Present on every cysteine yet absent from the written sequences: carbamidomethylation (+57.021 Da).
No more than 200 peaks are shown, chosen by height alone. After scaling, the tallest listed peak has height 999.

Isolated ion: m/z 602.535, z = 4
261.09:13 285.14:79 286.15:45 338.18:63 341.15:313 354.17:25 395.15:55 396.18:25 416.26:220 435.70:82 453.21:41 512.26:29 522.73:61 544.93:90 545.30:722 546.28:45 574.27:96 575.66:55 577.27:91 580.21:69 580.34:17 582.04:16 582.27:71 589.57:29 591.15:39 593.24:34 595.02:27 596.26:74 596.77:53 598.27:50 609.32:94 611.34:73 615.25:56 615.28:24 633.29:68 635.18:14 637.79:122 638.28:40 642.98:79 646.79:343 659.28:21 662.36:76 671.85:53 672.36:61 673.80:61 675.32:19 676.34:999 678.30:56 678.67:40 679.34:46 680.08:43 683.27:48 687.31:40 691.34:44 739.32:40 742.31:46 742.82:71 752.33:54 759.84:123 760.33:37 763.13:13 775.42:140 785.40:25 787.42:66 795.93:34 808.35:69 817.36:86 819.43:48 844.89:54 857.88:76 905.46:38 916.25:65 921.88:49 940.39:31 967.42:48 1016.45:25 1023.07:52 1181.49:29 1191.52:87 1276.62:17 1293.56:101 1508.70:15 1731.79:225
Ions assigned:
416.26 → y3 +IQR
545.30 → y4 +E
676.34 → y5 +M
775.42 → y6 +V
338.18 → b3 +SHI
453.21 → b4 +D
522.73 → b9²⁺
1191.52 → b10 +F
596.26 → b10²⁺
646.79 → b11²⁺ +T
759.84 → b13²⁺ +PE
1731.79 → b15 +NV
286.15 → y2-NH3
742.31 → b7-H2O
637.79 → b11-H2O²⁺
808.35 → b14-NH3²⁺
857.88 → b15-NH3²⁺
598.27 → parent-NH3⁴⁺
285.14 → internal HF
341.15 → internal PEN
596.77 → b10²⁺ M+1
760.33 → b13²⁺ M+1
Top hit: SHIDGSYHFFTPENVMEIQR
Conf.: near certain
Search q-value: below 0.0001; Protein match: Queuine tRNA-ribosyltransferase (tgt, A0A1J7CDK7); Protein positions: 116-135; Organism: Flavobacterium johnsoniae; Precursor neutral mass: 2406.111 Da

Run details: The specimen is from Flavobacterium johnsoniae. Conditions of this sample: medium: CYE medium. Proteolysis was carried out with trypsin. The measurements were made on timsTOF Pro.